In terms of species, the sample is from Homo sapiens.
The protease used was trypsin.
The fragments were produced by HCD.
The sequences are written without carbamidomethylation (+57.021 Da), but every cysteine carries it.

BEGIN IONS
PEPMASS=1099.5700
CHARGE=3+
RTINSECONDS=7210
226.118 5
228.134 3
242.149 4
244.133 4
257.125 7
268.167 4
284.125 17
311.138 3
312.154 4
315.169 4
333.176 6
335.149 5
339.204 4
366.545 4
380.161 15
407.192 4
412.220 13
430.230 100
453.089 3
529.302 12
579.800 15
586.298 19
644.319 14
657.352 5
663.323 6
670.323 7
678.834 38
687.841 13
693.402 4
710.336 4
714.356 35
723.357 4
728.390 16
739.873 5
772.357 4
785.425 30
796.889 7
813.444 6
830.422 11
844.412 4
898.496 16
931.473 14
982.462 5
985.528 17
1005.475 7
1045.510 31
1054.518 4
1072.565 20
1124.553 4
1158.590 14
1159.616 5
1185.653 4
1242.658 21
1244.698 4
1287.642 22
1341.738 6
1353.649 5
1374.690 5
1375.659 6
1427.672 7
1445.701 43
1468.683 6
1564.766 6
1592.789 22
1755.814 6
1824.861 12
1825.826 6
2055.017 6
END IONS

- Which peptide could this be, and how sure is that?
  [Carbamyl]-ASLDRPFTNLESAFYSIVGLSSLGAQVPDAK, 99%

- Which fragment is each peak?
  333.18: y3, 430.23: y4, 529.30: y5, 657.35: y6, 728.39: y7, 785.43: y8, 898.50: y9, 985.53: y10, 1072.57: y11, 1185.65: y12, 1242.66: y13, 1341.74: y14, 315.17: b3, 586.30: b5, 830.42: b7, 931.47: b8, 1045.51: b9, 1158.59: b10, 579.80: b10²⁺, 1287.64: b11, 644.32: b11²⁺, 1374.69: b12, 687.84: b12²⁺, 1445.70: b13, 723.36: b13²⁺, 1592.79: b14, 796.89: b14²⁺, 1755.81: b15, 2055.02: b18, 412.22: y4-H2O, 407.19: b7-NH3²⁺, 678.83: b12-H2O²⁺, 1427.67: b13-H2O, 714.36: b13-H2O²⁺, 1824.86: b16-H2O, 1825.83: b16-NH3, 228.13: internal NL, 242.15: internal LGA, 257.13: internal GAQ, 284.13: internal PDA, 311.14: internal FY, 312.15: internal VPD